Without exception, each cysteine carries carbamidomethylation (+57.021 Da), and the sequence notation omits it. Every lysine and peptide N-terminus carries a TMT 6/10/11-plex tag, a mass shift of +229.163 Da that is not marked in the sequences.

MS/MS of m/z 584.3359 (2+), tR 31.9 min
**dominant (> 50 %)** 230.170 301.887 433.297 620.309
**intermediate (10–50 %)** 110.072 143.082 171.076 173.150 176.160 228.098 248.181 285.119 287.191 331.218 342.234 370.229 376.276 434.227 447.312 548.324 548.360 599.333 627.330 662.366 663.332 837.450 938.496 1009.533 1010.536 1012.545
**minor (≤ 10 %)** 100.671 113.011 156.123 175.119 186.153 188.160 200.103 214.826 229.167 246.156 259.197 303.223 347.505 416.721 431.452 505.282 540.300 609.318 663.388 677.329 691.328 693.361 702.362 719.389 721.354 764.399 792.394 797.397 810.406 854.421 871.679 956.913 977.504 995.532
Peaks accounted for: y1 (376.276), y2 (447.312), y3 (548.360), y4 (663.388), y6 (837.450), b1 (331.218), b3 (505.282), b4 (620.309), b5 (721.354), b6 (792.394), a1 (303.223), a5 (693.361), a6 (764.399), intact tag (230.170)
Best match: TSSDTAK, 0.95
Molecular formula: C43[13C]8H88N10[15N]2O18 | Precursor error: +2.0 ppm | Precursor neutral mass: 1166.657 Da

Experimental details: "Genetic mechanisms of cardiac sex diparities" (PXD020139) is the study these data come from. Source organism: Mus musculus. The sample: material: heart; mixed conditions: sexes and strains or genotypes in one TMT set; fraction: 3. The protease here was trypsin. Acquisition details: instrument Q Exactive HF, fragmentation HCD.